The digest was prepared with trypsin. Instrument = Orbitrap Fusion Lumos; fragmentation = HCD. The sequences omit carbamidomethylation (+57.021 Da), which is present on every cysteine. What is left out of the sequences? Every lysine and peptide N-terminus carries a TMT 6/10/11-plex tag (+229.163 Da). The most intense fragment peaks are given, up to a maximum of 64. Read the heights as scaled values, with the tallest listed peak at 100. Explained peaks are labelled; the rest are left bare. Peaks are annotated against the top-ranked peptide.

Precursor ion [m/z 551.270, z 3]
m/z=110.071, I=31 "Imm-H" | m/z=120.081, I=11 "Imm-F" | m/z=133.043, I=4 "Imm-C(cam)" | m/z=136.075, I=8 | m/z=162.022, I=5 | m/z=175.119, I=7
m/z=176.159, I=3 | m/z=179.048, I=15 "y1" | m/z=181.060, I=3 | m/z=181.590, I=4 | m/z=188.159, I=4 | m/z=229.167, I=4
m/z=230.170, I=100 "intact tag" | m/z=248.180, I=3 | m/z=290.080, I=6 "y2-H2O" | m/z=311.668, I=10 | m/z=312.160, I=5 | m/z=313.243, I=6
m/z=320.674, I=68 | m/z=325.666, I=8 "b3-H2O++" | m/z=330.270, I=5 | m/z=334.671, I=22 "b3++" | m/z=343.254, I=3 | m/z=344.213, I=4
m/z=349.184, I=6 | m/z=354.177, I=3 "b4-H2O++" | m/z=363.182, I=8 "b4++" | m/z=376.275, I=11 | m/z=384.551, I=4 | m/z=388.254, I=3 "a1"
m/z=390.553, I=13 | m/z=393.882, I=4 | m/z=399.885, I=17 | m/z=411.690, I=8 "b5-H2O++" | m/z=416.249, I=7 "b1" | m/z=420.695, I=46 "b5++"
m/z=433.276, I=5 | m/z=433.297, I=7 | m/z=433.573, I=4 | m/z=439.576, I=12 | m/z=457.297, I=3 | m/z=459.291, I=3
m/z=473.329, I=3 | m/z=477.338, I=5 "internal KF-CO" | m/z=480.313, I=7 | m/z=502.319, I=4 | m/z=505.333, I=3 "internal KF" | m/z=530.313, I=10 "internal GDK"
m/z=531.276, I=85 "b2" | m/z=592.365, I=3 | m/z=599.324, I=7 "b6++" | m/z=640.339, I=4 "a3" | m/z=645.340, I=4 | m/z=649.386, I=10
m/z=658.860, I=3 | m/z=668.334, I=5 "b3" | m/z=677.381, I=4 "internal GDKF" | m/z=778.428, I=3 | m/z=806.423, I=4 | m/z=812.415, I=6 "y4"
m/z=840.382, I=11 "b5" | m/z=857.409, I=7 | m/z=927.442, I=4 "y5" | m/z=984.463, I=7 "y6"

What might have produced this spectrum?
{"WDHGDKFEC": "secure, 99%"}

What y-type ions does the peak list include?
y1, y4, y5 and y6.

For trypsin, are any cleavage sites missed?
1, on the C-terminal side of K6.

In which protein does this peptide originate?
IgG heavy chain (A0A480WYE0), residues 380 to 388 (not unique: other genes encoding it, 1).